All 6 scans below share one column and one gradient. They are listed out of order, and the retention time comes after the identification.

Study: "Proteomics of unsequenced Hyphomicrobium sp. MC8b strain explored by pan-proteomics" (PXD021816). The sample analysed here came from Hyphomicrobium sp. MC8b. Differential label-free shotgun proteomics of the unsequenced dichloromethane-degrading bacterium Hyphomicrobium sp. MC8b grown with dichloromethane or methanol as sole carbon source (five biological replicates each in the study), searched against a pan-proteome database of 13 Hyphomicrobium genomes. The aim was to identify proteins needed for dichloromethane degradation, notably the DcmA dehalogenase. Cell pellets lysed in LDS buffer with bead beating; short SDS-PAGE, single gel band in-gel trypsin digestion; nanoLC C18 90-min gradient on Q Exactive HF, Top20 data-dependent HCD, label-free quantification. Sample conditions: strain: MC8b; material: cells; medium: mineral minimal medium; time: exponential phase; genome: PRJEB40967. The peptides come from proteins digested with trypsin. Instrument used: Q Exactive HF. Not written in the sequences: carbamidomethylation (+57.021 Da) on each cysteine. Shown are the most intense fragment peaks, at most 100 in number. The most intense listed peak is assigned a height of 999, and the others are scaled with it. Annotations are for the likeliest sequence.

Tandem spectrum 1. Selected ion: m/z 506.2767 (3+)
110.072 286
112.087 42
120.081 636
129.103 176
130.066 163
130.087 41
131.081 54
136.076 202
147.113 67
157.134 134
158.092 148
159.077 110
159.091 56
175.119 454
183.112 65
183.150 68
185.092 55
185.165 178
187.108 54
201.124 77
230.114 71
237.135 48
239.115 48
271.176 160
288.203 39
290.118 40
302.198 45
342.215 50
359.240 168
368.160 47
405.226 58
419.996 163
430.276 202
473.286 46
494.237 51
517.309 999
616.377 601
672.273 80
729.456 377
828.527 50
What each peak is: [(175.119, "y1 +R"), (288.203, "y2 +I"), (359.240, "y3 +A"), (430.276, "y4 +A"), (517.309, "y5 +S"), (616.377, "y6 +V"), (729.456, "y7 +L"), (828.527, "y8 +V"), (158.092, "y1-NH3"), (271.176, "y2-NH3"), (342.215, "y3-NH3"), (672.273, "b7-NH3"), (201.124, "a2"), (131.081, "int TG-CO"), (159.077, "int TG"), (187.108, "int VS"), (230.114, "int SAA"), (290.118, "int TGM"), (112.087, "imm R-NH3")]
Candidates:
1. LDGNTGMVLVSAAIR, near certain
Eluted at 75.5 min

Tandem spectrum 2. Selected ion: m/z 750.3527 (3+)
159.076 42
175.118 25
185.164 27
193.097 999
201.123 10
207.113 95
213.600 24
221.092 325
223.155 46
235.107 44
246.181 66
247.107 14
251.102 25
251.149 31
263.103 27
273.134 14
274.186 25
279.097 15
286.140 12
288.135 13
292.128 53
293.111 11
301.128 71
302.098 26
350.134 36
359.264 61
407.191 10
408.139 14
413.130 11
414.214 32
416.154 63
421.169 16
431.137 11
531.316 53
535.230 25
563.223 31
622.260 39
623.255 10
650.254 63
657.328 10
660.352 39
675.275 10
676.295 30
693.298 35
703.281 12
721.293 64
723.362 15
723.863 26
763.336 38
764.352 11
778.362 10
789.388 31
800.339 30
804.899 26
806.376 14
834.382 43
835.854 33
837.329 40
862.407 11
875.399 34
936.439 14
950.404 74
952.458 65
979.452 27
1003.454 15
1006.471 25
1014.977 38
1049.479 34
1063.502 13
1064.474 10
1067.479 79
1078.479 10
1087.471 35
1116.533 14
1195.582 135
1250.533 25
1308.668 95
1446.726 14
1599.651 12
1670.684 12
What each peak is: [(246.181, "y2 +VK"), (359.264, "y3 +L"), (531.316, "y5 +GD"), (660.352, "y6 +E"), (789.388, "y7 +E"), (952.458, "y8 +Y"), (1067.479, "y9 +D"), (1195.582, "y10 +K"), (1308.668, "y11 +I"), (723.362, "y12(2+) +H"), (804.899, "y13(2+) +Y"), (862.407, "y14(2+) +D"), (979.452, "y16(2+) +SF"), (1014.977, "y17(2+) +A"), (221.092, "b2 +GY"), (292.128, "b3 +A"), (1049.479, "y9-H2O"), (1006.471, "y17-NH3(2+)"), (623.255, "b6-H2O"), (193.097, "a2"), (159.076, "int AS"), (207.113, "int YA-CO"), (223.155, "int HI-CO"), (235.107, "int YA"), (251.102, "int DY-CO"), (251.149, "int HI"), (263.103, "int FD"), (273.134, "int YH-CO"), (279.097, "int DY"), (286.140, "int GDL"), (293.111, "int YE"), (301.128, "int YH"), (302.098, "int EGD"), (350.134, "int SFD"), (407.191, "int KDY"), (408.139, "int DYE"), (414.214, "int YHI"), (416.154, "int DYH"), (421.169, "int ASFD"), (431.137, "int EEGD"), (563.223, "int FDYH"), (723.863, "y12(2+)+i")]
Candidates:
1. GYASFDYHIKDYEEGDLVK, near certain
Eluted at 59.7 min

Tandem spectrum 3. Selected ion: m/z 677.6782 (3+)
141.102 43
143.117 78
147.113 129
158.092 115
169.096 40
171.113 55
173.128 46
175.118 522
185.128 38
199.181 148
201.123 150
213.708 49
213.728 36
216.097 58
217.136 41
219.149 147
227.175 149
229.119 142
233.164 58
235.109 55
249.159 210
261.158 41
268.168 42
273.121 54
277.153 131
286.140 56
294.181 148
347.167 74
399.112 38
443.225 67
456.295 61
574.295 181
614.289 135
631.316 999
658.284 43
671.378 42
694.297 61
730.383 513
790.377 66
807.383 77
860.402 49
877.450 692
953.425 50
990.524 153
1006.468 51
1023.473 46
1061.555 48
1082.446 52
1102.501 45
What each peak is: [(175.118, "y1 +R"), (347.167, "y3 +GD"), (574.295, "y5 +NL"), (631.316, "y6 +G"), (730.383, "y7 +V"), (877.450, "y8 +F"), (990.524, "y9 +L"), (1061.555, "y10 +A"), (277.153, "b2 +LY"), (694.297, "b6"), (807.383, "b7 +L"), (158.092, "y1-NH3"), (273.121, "y2-NH3"), (443.225, "y4-NH3"), (614.289, "y6-NH3"), (953.425, "b8-NH3"), (1023.473, "b9-H2O"), (249.159, "a2"), (143.117, "int LG-CO"), (171.113, "int LG"), (185.128, "int AL"), (201.123, "int DL-CO"), (216.097, "int NT"), (229.119, "int DL"), (233.164, "int LF-CO"), (235.109, "int YA"), (261.158, "int LF"), (286.140, "int LGD")]
Candidates:
1. LYNTSDLYALFVGNLGDR, near certain
Eluted at 87.1 min

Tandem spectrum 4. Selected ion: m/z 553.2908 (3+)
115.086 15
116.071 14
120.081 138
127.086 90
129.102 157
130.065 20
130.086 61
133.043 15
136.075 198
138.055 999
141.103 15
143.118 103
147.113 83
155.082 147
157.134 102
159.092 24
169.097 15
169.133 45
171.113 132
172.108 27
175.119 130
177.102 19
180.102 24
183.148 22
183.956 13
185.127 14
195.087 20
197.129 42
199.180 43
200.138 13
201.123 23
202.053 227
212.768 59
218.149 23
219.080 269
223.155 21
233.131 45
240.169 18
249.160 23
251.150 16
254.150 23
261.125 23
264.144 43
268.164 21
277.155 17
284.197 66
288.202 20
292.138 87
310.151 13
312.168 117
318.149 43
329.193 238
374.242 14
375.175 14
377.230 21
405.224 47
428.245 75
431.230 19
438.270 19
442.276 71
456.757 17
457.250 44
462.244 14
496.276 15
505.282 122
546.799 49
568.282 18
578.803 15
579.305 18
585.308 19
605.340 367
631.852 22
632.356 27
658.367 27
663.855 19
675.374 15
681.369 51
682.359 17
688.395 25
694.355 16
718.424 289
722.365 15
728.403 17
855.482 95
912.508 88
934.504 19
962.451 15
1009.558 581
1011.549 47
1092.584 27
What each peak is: [(175.119, "y1 +R"), (329.193, "y3 +PG"), (442.276, "y4 +L"), (605.340, "y5 +Y"), (718.424, "y6 +I"), (855.482, "y7 +H"), (428.245, "y7(2+)"), (912.508, "y8 +G"), (456.757, "y8(2+)"), (1009.558, "y9 +P"), (505.282, "y9(2+)"), (578.803, "y10(2+) +M(+15.99)"), (663.855, "y12(2+) +GI"), (219.080, "b2 +AM(+15.99)"), (312.168, "y3-NH3"), (546.799, "y10-CH4SO(2+)"), (631.852, "y12-CH4SO(2+)"), (155.082, "b2-CH4SO"), (268.164, "b3-CH4SO"), (438.270, "b5-CH4SO"), (585.308, "b6-CH4SO"), (682.359, "b7-CH4SO"), (143.118, "int LG-CO"), (171.113, "int LG"), (195.087, "int GH"), (223.155, "int HI-CO"), (233.131, "int M(+15.99)L-CO"), (249.160, "int IY-CO"), (251.150, "int HI"), (261.125, "int M(+15.99)L"), (277.155, "int IY"), (284.197, "int LGI"), (292.138, "int PGH"), (318.149, "int M(+15.99)LG"), (405.224, "int PGHI"), (431.230, "int M(+15.99)LGI"), (681.369, "int PGHIYL"), (136.075, "imm Y"), (579.305, "y10(2+)+i"), (632.356, "y12-CH4SO(2+)+i")]
Candidates:
1. AM(+15.99)LGIM(+15.99)PGHIYLPGR, near certain
Eluted at 57.2 min

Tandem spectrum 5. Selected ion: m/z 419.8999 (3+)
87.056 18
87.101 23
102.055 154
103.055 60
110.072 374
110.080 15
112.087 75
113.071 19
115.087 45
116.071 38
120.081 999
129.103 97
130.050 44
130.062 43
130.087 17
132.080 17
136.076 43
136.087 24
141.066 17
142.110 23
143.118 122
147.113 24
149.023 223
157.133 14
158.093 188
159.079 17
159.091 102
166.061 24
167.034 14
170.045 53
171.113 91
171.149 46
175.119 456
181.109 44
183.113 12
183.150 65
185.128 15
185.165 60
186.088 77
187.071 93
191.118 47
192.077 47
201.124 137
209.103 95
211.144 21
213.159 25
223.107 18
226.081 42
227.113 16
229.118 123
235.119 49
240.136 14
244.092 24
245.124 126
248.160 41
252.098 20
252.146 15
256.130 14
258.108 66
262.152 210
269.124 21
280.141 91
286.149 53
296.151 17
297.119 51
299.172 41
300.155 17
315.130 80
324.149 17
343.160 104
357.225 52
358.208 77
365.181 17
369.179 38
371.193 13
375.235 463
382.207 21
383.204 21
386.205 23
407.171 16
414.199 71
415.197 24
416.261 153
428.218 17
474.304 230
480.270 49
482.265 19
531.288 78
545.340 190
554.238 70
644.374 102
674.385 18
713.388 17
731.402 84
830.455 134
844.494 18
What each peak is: [(175.119, "y1 +R"), (262.152, "y2 +S"), (375.235, "y3 +L"), (474.304, "y4 +V"), (545.340, "y5 +A"), (674.385, "y6 +E"), (731.402, "y7 +G"), (844.494, "y8 +L"), (229.118, "b2 +VE"), (343.160, "b3 +N"), (414.199, "b4 +A"), (158.093, "y1-NH3"), (245.124, "y2-NH3"), (357.225, "y3-H2O"), (358.208, "y3-NH3"), (713.388, "y7-H2O"), (201.124, "a2"), (386.205, "a4"), (258.108, "int GEA"), (297.119, "int ENA-H2O"), (299.172, "int NAL"), (300.155, "int LGE"), (315.130, "int ENA"), (371.193, "int ALGE"), (87.056, "imm N"), (102.055, "imm E"), (112.087, "imm R-NH3")]
Candidates:
1. VENALGEAVLSR, near certain
Eluted at 51.6 min

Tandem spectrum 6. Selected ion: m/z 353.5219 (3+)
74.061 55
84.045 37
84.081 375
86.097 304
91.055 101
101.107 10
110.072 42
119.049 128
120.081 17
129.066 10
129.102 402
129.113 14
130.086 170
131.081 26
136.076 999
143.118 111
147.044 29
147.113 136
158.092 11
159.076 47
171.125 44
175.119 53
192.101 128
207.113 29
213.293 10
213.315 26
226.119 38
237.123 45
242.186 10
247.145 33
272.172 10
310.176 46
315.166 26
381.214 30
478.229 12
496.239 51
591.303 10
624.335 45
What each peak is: [(147.113, "y1 +K"), (74.061, "y1(2+)"), (310.176, "y2 +Y"), (381.214, "y3 +A"), (496.239, "y4 +D"), (624.335, "y5 +K"), (129.102, "y1-H2O"), (130.086, "y1-NH3"), (478.229, "y4-H2O"), (237.123, "a2"), (131.081, "int TG-CO"), (159.076, "int TG"), (242.186, "int LK"), (315.166, "int KDA"), (84.081, "imm K-NH3"), (86.097, "imm L/I"), (101.107, "imm K"), (136.076, "imm Y")]
Candidates:
1. YTGLKDAYK, near certain
Eluted at 19.2 min